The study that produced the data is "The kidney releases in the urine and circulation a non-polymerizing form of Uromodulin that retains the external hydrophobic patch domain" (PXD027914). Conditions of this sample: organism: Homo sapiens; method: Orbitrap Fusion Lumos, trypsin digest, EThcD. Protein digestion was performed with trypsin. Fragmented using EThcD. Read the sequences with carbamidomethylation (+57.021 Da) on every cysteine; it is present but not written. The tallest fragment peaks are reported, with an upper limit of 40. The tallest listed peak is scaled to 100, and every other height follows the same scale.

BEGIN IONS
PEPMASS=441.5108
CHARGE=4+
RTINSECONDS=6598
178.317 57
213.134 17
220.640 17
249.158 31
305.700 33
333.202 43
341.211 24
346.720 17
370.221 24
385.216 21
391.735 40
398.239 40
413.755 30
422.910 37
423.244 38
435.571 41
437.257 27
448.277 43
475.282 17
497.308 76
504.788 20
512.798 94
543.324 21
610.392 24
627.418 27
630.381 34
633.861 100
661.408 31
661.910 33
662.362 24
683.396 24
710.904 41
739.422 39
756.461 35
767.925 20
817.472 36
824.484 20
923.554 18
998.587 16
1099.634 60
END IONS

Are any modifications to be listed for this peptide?
No, none to report.

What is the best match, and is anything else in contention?
VLNAVLEEITGALHRK
Confidence in the match: 99%

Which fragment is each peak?
220.640: y3++
341.211: y6++
391.735: y7++
448.277: y8++
512.798: y9++
385.216: y10+++
633.861: y11++
422.910: y11+++
683.396: y12++
333.202: z6++
504.788: z9++
710.904: z13++
767.925: z14++
398.239: b4+
497.308: b5+
610.392: b6+
627.418: c6+
756.461: c7+
998.587: c9+
1099.634: c10+
817.472: c15++
423.244: y3-NH3+
437.257: p-NH3++++

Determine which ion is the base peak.
Assignment for m/z 633.861: y11++, i.e. the last 11 residues (LEEITGALHRK), charge 2+.

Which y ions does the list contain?
y3, y6, y7, y8, y9, y10, y11 and y12.